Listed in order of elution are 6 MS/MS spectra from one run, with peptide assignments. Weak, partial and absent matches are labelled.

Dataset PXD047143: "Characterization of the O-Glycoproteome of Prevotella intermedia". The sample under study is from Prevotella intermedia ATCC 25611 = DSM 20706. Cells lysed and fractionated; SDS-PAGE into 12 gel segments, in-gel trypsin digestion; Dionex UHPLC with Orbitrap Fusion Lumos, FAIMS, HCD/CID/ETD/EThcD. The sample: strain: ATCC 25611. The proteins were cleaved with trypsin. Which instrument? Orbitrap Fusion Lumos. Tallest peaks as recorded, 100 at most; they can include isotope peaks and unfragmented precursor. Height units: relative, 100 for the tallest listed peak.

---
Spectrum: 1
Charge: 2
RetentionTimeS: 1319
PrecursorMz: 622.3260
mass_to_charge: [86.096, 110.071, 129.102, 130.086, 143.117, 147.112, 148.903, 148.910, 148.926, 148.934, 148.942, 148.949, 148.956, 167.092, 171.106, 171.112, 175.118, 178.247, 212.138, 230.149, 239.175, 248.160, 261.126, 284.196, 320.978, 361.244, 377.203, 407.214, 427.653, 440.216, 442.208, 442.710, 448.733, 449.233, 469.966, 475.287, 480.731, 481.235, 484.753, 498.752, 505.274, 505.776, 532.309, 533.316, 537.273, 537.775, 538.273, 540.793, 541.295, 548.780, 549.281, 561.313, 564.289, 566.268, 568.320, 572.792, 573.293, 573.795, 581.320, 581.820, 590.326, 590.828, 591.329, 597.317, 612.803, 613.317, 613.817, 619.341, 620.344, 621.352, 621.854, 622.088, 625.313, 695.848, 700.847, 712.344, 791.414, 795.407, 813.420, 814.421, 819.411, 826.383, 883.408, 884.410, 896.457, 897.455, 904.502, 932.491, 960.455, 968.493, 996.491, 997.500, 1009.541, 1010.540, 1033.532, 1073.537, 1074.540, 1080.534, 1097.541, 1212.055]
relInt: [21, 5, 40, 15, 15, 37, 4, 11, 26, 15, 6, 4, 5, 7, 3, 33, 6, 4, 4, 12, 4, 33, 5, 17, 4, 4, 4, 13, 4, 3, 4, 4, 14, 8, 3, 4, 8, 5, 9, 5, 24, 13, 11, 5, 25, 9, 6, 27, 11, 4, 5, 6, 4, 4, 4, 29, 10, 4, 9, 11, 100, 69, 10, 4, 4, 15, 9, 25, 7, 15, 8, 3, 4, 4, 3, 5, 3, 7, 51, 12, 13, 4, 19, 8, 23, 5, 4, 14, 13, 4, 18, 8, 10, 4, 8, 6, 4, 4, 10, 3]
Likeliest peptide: VALM[Oxidation]H[Carbamidomethyl]SGNLTK
P(correct): 0.90
Could also be: none close
Molecular formula: C52H90N16O17S; Theoretical neutral mass: 1242.6391 Da; Precursor error: -1.3 ppm; Intensity explained: 81%
Annotated peaks: Imm-L/I (86.096) | Imm-H (110.071) | y1-H2O (129.102) | y1-NH3 (130.086) | a2 (143.117) | y1 (147.112) | b2 (171.112) | y2-H2O (230.149) | y2 (248.160) | int LM[Oxidation] (261.126) | b3 (284.196) | y3 (361.244) | y7++ (407.214) | b8++ (442.208) | b8++ isotope (442.710) | y8-CH4SO++ (448.733) | y8-CH4SO++ isotope (449.233) | y4 (475.287) | y8++ (480.731) | y8++ isotope (481.235) | b9++ (498.752) | y9-CH4SO++ (505.274) | y9-CH4SO++ isotope (505.776) | y5 (532.309) | y5 isotope (533.316) | y9++ (537.273) | y9++ isotope (537.775) | y9++ 2nd isotope (538.273) | y10-CH4SO++ (540.793) | y10-CH4SO++ isotope (541.295) | b5-CH4SO (561.313) | y10++ (572.792) | y10++ isotope (573.293) | y10++ 2nd isotope (573.795) | p-CH4SO++ (590.326) | p-CH4SO++ isotope (590.828) | p-CH4SO++ 2nd isotope (591.329) | a5 (597.317) | p-H2O++ (613.317) | p-H2O++ isotope (613.817) | y6 (619.341) | y6 isotope (620.344) | b5 (625.313) | b6 (712.344) | y7-H2O (795.407) | y7 (813.420) | y7 isotope (814.421) | b8-CH4SO (819.411) | b8 (883.408) | b8 isotope (884.410) | y8-CH4SO (896.457) | y8-CH4SO isotope (897.455) | b9-CH4SO (932.491) | y8 (960.455) | a9 (968.493) | b9 (996.491) | b9 isotope (997.500) | y9-CH4SO (1009.541) | y9-CH4SO isotope (1010.540) | y9 (1073.537) | y9 isotope (1074.540) | b10 (1097.541)

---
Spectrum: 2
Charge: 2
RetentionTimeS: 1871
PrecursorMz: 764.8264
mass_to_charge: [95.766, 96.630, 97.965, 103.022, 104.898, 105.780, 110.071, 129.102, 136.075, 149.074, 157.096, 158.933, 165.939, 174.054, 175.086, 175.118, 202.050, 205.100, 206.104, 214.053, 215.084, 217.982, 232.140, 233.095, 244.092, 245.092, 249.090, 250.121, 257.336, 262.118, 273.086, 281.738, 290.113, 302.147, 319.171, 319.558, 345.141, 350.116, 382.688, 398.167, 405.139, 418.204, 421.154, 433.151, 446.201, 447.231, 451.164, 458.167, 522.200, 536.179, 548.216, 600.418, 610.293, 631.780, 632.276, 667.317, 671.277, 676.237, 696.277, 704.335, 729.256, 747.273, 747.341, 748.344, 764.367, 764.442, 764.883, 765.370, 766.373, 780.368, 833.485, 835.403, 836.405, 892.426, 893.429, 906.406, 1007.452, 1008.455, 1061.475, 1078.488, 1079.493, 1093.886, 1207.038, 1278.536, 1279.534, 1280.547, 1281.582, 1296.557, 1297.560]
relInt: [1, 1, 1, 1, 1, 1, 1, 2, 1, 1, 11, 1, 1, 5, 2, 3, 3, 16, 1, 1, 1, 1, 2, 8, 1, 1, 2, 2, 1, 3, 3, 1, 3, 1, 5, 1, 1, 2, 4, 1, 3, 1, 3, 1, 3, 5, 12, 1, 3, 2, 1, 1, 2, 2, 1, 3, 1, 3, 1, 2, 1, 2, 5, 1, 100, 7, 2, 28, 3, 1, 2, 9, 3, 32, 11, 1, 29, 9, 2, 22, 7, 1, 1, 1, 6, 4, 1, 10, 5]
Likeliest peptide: TMW[Dioxidation]ADGAPGYQSGR
P(correct): 0.90
Could also be: none close
Molecular formula: C64H93N19O23S; Theoretical neutral mass: 1527.6412 Da; Precursor error: -2.0 ppm; Intensity explained: 54%
Annotated peaks: Imm-Y (136.075) | y1 (175.118) | a2 (205.100) | a2 isotope (206.104) | b2-H2O (215.084) | y2 (232.140) | b2 (233.095) | int ADG (244.092) | int W[Dioxidation]A-CO (262.118) | int W[Dioxidation]A (290.113) | y3-NH3 (302.147) | y3 (319.171) | int MW[Dioxidation] (350.116) | y7++ (382.688) | int W[Dioxidation]AD (405.139) | y8++ (418.204) | int MW[Dioxidation]A (421.154) | b3-H2O (433.151) | int PGYQ (446.201) | y4 (447.231) | b3 (451.164) | b4 (522.200) | int MW[Dioxidation]AD (536.179) | y5 (610.293) | y6 (667.317) | b6-H2O (676.237) | b7-H2O (747.273) | y7-NH3 (747.341) | y7-NH3 isotope (748.344) | y8 (835.403) | y8 isotope (836.405) | y9 (892.426) | y9 isotope (893.429) | y10 (1007.452) | y10 isotope (1008.455) | y11 (1078.488) | y11 isotope (1079.493) | y12-H2O (1278.536) | y12-NH3 (1279.534) | y12-NH3 isotope (1280.547) | y12 (1296.557) | y12 isotope (1297.560)

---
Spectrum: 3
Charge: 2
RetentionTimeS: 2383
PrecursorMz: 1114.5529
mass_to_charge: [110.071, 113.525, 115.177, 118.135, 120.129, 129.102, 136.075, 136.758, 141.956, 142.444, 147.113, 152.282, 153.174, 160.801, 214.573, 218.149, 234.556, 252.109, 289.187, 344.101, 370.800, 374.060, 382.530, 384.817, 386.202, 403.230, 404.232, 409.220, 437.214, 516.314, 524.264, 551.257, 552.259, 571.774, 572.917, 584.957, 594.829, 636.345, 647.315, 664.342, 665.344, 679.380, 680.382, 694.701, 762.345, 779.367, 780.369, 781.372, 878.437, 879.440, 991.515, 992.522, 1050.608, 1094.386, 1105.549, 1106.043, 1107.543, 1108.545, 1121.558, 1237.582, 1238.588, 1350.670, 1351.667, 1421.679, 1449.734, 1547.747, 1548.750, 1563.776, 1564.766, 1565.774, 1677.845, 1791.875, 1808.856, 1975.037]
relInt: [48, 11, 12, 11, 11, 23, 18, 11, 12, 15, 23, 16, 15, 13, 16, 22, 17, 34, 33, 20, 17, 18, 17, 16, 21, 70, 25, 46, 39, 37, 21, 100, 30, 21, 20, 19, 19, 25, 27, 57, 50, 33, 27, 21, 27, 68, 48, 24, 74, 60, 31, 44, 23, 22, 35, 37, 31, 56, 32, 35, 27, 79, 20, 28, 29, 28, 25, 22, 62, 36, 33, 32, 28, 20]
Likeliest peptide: none found

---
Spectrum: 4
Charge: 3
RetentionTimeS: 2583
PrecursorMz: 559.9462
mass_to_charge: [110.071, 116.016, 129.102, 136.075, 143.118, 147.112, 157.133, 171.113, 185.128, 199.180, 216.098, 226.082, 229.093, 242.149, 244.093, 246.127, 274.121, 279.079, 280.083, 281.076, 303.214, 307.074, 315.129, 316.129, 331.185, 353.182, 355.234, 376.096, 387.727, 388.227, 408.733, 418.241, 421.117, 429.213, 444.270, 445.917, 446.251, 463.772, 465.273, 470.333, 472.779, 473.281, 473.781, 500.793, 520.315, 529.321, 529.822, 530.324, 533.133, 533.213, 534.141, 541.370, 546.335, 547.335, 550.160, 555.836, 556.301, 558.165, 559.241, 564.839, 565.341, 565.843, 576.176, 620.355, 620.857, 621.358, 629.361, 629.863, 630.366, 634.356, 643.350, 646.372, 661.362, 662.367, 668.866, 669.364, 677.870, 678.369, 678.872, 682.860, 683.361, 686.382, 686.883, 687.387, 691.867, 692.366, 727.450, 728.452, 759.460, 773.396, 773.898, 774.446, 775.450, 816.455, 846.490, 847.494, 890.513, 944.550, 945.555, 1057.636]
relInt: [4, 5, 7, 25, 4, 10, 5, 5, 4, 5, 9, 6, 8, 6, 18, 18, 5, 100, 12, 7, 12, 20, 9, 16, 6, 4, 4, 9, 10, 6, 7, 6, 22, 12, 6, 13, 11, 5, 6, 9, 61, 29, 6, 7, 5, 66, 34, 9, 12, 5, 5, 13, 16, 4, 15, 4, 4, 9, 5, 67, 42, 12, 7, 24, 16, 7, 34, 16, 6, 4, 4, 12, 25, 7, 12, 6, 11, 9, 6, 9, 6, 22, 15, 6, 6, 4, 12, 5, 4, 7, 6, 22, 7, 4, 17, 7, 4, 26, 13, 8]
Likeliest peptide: C[Pyro-carbamidomethyl]YNEALGLLDKDRK
P(correct): 0.75
Could also be: none close
Annotated peaks: a1 (116.016) | y1-H2O (129.102) | Imm-Y (136.075) | int LG-CO (143.118) | y1 (147.112) | int AL-CO (157.133) | int LG (171.113) | int AL (185.128) | int NE-CO (216.098) | int NE-H2O (226.082) | int ALG (242.149) | int NE (244.093) | a2 (279.079) | a2 isotope (280.083) | y2 (303.214) | b2 (307.074) | int NEA (315.129) | y5++ (331.185) | int ALGL (355.234) | y6++ (387.727) | y6++ isotope (388.227) | y3 (418.241) | b3 (421.117) | y7++ (444.270) | y8-H2O++ (463.772) | y8++ (472.779) | y8++ isotope (473.281) | y8++ 2nd isotope (473.781) | y9-H2O++ (520.315) | y9++ (529.321) | y9++ isotope (529.822) | y9++ 2nd isotope (530.324) | b4-NH3 (533.133) | b4-NH3 isotope (534.141) | y4 (546.335) | y4 isotope (547.335) | b4 (550.160) | y10-H2O++ (555.836) | y10++ (564.839) | y10++ isotope (565.341) | y10++ 2nd isotope (565.843) | y11-H2O++ (620.355) | y11-H2O++ isotope (620.857) | y11-H2O++ 2nd isotope (621.358) | y11++ (629.361) | y11++ isotope (629.863) | y11++ 2nd isotope (630.366) | y5-H2O (643.350) | y5 (661.362) | y5 isotope (662.367) | y12-NH3++ (677.870) | y12-NH3++ isotope (678.369) | y12-NH3++ 2nd isotope (678.872) | y12++ (686.382) | y12++ isotope (686.883) | y12++ 2nd isotope (687.387) | y6 (774.446) | y6 isotope (775.450) | y8 (944.550) | y8 isotope (945.555) | y9 (1057.636)

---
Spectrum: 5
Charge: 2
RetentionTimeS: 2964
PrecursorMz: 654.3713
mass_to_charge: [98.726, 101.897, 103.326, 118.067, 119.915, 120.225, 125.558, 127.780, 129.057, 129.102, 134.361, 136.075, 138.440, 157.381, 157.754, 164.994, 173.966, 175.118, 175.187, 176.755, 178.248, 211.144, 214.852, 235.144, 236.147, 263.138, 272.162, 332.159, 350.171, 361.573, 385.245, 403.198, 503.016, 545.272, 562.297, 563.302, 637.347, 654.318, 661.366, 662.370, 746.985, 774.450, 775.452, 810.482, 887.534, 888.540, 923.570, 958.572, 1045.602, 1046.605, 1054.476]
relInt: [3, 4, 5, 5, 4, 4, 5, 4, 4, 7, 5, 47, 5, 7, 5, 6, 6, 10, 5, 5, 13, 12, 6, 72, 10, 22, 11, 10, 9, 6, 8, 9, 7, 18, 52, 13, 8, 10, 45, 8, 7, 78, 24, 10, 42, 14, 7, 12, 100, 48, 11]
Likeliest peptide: YVSALIVPE[Methyl]FR
P(correct): 0.85
Could also be: none close
Molecular formula: C63H98N14O16; Theoretical neutral mass: 1306.7285 Da; Precursor error: -0.4 ppm; Intensity explained: 78%
Annotated peaks: Imm-Y (136.075) | y1 (175.118) | a2 (235.144) | a2 isotope (236.147) | b2 (263.138) | int SAL (272.162) | b3-H2O (332.159) | b3 (350.171) | int SALI (385.245) | b4-H2O (403.198) | y4-NH3 (545.272) | y4 (562.297) | y4 isotope (563.302) | y5 (661.366) | y5 isotope (662.370) | y6 (774.450) | y6 isotope (775.452) | y7 (887.534) | y7 isotope (888.540) | y8 (958.572) | y9 (1045.602) | y9 isotope (1046.605)

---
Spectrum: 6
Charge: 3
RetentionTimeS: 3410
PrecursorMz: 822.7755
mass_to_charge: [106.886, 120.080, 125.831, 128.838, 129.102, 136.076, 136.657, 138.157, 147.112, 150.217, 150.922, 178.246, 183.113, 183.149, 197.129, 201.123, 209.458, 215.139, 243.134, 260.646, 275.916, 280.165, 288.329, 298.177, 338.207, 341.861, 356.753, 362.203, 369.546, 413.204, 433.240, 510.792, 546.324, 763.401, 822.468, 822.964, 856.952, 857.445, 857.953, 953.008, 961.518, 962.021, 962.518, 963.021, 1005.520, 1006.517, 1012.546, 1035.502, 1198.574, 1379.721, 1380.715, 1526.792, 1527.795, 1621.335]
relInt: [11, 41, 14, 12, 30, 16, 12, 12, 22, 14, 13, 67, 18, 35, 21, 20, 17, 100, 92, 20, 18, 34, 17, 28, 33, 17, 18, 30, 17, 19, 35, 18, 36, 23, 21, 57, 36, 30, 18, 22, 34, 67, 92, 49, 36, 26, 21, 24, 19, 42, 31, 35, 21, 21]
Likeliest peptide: ELISTPISVFFNIDKTN[Deamidated]IASQK
P(correct): 0.95
Could also be: none close
Molecular formula: C112H180N26O36; Theoretical neutral mass: 2465.3054 Da; Precursor error: -0.3 ppm; Intensity explained: 61%
Annotated peaks: Imm-F (120.080) | y1-H2O (129.102) | y1 (147.112) | int IS-H2O (183.113) | int IS (201.123) | a2 (215.139) | b2 (243.134) | int PIS-H2O (280.165) | int PIS (298.177) | b3-H2O (338.207) | y3 (362.203) | y4 (433.240) | y5 (546.324) | y15++ (856.952) | y17-H2O++ (953.008) | y17++ (962.021) | y17++ isotope (962.518) | y17++ 2nd isotope (963.021) | y9 (1005.520) | y9 isotope (1006.517) | y18++ (1012.546) | y12 (1379.721) | y12 isotope (1380.715) | y13 (1526.792) | y13 isotope (1527.795)